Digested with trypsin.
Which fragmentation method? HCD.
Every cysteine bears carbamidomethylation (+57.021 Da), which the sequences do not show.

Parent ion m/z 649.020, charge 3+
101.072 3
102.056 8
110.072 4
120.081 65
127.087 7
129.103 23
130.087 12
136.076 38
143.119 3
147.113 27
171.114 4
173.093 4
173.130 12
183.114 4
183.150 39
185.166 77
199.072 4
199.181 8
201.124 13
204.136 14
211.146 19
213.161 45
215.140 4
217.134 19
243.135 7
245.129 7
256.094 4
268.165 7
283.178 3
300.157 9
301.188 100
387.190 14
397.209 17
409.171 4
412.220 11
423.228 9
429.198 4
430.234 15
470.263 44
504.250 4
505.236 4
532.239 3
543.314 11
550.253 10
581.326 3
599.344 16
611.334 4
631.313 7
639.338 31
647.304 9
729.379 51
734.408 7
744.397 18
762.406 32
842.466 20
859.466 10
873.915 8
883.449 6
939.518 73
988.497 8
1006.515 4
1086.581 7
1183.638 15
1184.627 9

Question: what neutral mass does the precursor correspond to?
The expression (m/z − 1.00728) × 3 evaluates to 1944.038 Da.

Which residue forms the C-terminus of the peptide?
Residue: lysine (K).

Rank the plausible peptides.
VILGTDYPFPLGELEPGK
Match confidence: secure
Next best: n/a

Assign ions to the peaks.
301.188: y3
185.166: a2
939.518: y9
120.081: immonium F
729.379: y7
213.161: b2
470.263: y9(2+)
183.150: internal PL-CO
136.076: immonium Y
762.406: b7
639.338: internal PLGELE
147.113: y1
129.103: y1-H2O
842.466: y8
211.146: internal PL
217.134: internal PF-CO
744.397: b7-H2O
397.209: internal PLGE
599.344: b6
430.234: y4
1183.638: y11
204.136: y2
387.190: internal LGTD
130.087: y1-NH3
412.220: y4-H2O
543.314: y5
859.466: b8
300.157: internal LGE
102.056: immonium E
734.408: a7
268.165: internal PLG
245.129: internal PF
1086.581: y10
243.135: internal EL
215.140: internal EL-CO
171.114: internal LG
429.198: internal GELE
143.119: internal LG-CO
283.178: y3-H2O
581.326: b6-H2O

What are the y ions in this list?
y1, y2, y3, y4, y5, y7, y8, y9, y10 and y11.

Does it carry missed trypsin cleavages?
None present.

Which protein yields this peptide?
2-amino-3-carboxymuconate-6-semialdehyde decarboxylase (ACMSD, Q8TDX5), residues 286 to 303.

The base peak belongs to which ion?
Peak m/z 301.188 -> y3: the last 3 residues (PGK), charge 1+.